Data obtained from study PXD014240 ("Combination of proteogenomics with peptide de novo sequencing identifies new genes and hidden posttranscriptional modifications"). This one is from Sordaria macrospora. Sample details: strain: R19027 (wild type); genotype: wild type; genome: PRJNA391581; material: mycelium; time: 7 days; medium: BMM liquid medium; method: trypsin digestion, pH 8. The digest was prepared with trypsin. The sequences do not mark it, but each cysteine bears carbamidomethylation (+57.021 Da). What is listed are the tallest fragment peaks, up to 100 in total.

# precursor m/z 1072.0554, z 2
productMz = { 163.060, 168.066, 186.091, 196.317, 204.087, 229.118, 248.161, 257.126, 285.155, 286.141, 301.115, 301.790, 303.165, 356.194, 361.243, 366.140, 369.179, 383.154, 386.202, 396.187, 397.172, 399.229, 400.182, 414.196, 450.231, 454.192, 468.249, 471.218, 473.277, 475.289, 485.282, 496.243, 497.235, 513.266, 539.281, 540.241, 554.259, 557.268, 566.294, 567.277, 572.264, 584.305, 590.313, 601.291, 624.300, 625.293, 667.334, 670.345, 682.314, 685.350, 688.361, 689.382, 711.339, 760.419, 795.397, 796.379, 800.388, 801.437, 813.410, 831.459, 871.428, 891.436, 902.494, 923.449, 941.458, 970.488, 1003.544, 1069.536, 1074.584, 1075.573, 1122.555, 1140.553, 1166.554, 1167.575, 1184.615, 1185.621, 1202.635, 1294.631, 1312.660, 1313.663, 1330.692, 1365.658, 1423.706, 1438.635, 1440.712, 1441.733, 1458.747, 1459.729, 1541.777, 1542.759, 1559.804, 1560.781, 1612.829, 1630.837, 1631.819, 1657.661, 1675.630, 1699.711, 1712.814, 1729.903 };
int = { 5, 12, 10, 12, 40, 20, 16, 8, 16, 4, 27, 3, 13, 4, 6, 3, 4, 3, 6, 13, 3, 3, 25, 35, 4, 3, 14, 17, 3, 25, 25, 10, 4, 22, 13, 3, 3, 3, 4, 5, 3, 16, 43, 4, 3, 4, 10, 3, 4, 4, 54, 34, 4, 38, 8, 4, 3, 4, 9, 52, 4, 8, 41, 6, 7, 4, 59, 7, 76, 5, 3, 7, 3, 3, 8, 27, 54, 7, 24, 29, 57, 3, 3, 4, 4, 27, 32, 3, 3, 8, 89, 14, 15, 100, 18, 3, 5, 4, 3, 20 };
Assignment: LDGQVATQQQATAAAVDNLTK
Reliability: almost certain, 99%
Mods: none; Calculated monoisotopic mass: 2142.0917 Da; Share of listed intensity explained: 76%; Source protein: Uncharacterized protein (SMACR_08244, A0A8S8ZPA0); Position in protein: 381-401; Organism: Sordaria macrospora; Measured neutral mass: 2142.096 Da; Order taken from the database: L1-D2, T20-K21
Annotation: 248.161 [y2]; 361.243 [y3]; 475.289 [y4]; 590.313 [y5]; 689.382 [y6]; 760.419 [y7]; 831.459 [y8]; 902.494 [y9]; 1003.544 [y10]; 1074.584 [y11]; 1202.635 [y12]; 1330.692 [y13]; 1458.747 [y14]; 1559.804 [y15]; 1630.837 [y16]; 1729.903 [y17]; 229.118 [b2]; 286.141 [b3]; 414.196 [b4]; 513.266 [b5]; 584.305 [b6]; 685.350 [b7]; 813.410 [b8]; 941.458 [b9]; 1069.536 [b10]; 1140.553 [b11]; 1312.660 [b13]; 1184.615 [y12-18]; 1185.621 [y12-17]; 1313.663 [y13-17]; 1441.733 [y14-17]; 1541.777 [y15-18]; 1542.759 [y15-17]; 1612.829 [y16-18]; 396.187 [b4-18]; 397.172 [b4-17]; 496.243 [b5-17]; 566.294 [b6-18]; 567.277 [b6-17]; 667.334 [b7-18]; 795.397 [b8-18]; 796.379 [b8-17]; 923.449 [b9-18]; 1122.555 [b11-18]; 1294.631 [b13-18]; 1365.658 [b14-18]; 386.202 [a4]; 257.126 [internal QQ]; 285.155 [internal GQV]; 301.115 [internal DGQ]; 356.194 [internal GQVA]; 400.182 [internal DGQV]